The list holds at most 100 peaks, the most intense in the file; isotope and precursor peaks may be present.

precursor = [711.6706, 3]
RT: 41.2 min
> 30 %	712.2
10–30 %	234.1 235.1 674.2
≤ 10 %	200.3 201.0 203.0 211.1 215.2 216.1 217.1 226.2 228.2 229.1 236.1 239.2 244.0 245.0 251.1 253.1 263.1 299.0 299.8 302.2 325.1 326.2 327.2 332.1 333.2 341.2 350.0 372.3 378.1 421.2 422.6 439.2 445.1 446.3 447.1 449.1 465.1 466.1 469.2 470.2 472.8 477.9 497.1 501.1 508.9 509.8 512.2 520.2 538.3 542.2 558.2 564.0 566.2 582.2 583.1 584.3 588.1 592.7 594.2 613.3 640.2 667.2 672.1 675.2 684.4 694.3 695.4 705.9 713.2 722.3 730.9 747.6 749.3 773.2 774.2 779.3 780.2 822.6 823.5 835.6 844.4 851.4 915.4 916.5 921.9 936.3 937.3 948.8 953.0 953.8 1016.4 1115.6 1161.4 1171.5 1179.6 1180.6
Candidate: QVDFSDVYYTANHM(ox)IVSK [99%]
Formula: C95H141N23O31S
Monoisotopic mass: 2131.9885 Da
Error: +0.7 ppm
Share of listed intensity explained: 20%
Bond coverage: 9 of 17
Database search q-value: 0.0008
Protein match: Arginine-binding extracellular protein ArtP (artP, P54535)
Protein positions: 107-124
Organism: Bacillus subtilis
Order not shown by the fragments: Q1-V2, D3-F4, S5-V7, A11-M14, S17-K18
Peak identities:
ion	m/z
b2-NH3	211.1
b2	228.2
y2	234.1
b3-H2O	325.1
y3	333.2
y4	446.3
y9++	508.9
y11++	672.1
b6-H2O	674.2
b6-H2O isotope	675.2
precursor-H2O+++	705.9
b7-H2O	773.2
b7-H2O isotope	774.2
y14++	822.6
y8	915.4
y9	1016.4
y10	1179.6

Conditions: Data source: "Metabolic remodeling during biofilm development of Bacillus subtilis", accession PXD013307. The sample was taken from Bacillus subtilis subsp. subtilis NCIB 3610 = ATCC 6051 = DSM 10. The sample: strain: NCIB 3610; material: pellicle biofilm cells; time: 32 h. Protein digestion was performed with trypsin. Fragmented by HCD. MS2 resolution: low (0.5 m/z tolerance).